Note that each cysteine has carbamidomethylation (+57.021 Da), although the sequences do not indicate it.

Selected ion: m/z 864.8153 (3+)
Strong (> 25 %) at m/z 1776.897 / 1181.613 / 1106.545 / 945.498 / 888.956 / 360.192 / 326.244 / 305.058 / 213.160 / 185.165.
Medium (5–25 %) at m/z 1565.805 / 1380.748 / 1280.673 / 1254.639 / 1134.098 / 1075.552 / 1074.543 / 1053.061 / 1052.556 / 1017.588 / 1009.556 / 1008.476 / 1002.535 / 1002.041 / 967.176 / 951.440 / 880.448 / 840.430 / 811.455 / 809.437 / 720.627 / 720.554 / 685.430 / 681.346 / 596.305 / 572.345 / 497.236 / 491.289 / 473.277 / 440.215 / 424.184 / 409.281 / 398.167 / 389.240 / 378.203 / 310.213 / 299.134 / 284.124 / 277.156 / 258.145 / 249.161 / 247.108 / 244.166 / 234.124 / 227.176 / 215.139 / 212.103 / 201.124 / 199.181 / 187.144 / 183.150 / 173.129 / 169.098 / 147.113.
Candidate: LVLYTILPNGEVVGDTVKYEIEK 99%
Error: +5.5 ppm; Share of listed intensity explained: 71%; Backbone bonds with an ion: 15 of 22; Protein: Alpha-2-macroglobulin-P (A2m, Q6GQT1); Location: 546-568; Stretches of unproven order: L1-V2, G10-V12, G14-D15, T16-V17, Y19-E20, I21-E22
Matched peaks: y1 = 147.113, internal TV-28 = 173.129, a2 = 185.165, internal TI-28 = 187.144, internal IL-28 = 199.181, internal TV = 201.124, internal PN = 212.103, b2 = 213.160, internal TI = 215.139, internal IL = 227.176, internal LY-28 = 249.161, y2-18 = 258.145, internal LY = 277.156, b3 = 326.244, internal LYT-18 = 360.192, internal LYT = 378.203, y3 = 389.240, internal PNGE = 398.167, internal LYTI = 491.289, internal PNGEV = 497.236, b5-18 = 572.345, internal PNGEVV = 596.305, y5 = 681.346, b6-18 = 685.430, y6 = 809.437, y15(2+) = 840.430, y16-17(2+) = 880.448, y16(2+) = 888.956, y17(2+) = 945.498, y18(2+) = 1002.041, y18(2+) 13C = 1002.535, y8 = 1009.556, y19(2+) = 1052.556, y19(2+) 13C = 1053.061, y20(2+) = 1134.098, y10 = 1181.613, y11 = 1280.673, y14 = 1565.805, y16 = 1776.897

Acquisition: This one is from Mus musculus. The sample: material: cerebrospinal fluid. The proteins had been digested by trypsin. MS/MS on Q Exactive HF, fragmentation by HCD.